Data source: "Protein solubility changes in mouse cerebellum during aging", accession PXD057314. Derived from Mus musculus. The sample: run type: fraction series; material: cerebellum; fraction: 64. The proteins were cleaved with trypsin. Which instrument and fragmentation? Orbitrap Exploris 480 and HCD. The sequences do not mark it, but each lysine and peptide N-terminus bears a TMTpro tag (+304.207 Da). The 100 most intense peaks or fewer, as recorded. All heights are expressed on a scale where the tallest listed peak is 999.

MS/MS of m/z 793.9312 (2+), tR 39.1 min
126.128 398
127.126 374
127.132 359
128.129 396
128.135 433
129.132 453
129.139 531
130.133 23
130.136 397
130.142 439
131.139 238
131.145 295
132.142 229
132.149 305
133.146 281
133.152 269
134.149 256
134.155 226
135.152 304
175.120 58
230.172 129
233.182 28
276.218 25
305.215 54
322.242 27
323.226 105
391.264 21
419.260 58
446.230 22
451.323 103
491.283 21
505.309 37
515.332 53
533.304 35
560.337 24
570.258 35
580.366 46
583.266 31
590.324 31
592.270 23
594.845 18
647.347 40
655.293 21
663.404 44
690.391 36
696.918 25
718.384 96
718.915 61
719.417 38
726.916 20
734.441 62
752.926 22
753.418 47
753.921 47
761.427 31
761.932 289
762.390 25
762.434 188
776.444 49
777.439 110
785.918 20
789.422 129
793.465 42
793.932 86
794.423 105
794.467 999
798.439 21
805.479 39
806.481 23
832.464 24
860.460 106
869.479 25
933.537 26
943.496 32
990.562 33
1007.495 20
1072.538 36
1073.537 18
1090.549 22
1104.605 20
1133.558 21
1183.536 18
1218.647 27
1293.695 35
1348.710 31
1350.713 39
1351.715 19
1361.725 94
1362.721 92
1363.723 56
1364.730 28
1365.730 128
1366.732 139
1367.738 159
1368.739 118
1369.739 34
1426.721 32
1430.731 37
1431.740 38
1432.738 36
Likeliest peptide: NNGGAAAM[Oxidation]EK
Match probability: 99%
Molecular formula: C53[13C]14H113N15[15N]4O22S; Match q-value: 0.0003; Protein: Phosphoserine aminotransferase (Psat1, Q99K85); Location: 260-269; Neutral mass: 1585.848 Da; Order not shown by the fragments: none
Matched peaks: y1 = 451.32; y2 = 580.37; y4 = 798.44; y5 = 869.48; b1 = 419.26; b2 = 533.30; b3 = 590.32; b4 = 647.35; b5 = 718.38; b6 = 789.42; b7 = 860.46; b8 = 1007.50; y3-CH4SO = 663.40; y4-CH4SO = 734.44; y5-CH4SO = 805.48; y7-CH4SO = 933.54; y8-CH4SO = 990.56; y9-CH4SO = 1104.61; b8-CH4SO = 943.50; b9-CH4SO = 1072.54; a1 = 391.26; a2 = 505.31; a5 = 690.39; a6 = 761.43; a7 = 832.46; precursor-CH4SO^2 = 761.93; precursor^2 = 793.93; tag ion = 305.22; reporter = 126.13; reporter = 127.13; reporter = 127.13; reporter = 128.13; reporter = 128.14; reporter = 129.13; reporter = 129.14; reporter = 130.13; reporter = 130.14; reporter = 130.14; reporter = 131.14; reporter = 131.15; reporter = 132.14; reporter = 132.15; reporter = 133.15; reporter = 133.15; reporter = 134.15; reporter = 134.16; reporter = 135.15; precursor-CH4SO^2 13C = 762.43; y5-CH4SO 13C = 806.48; b9-CH4SO 13C = 1073.54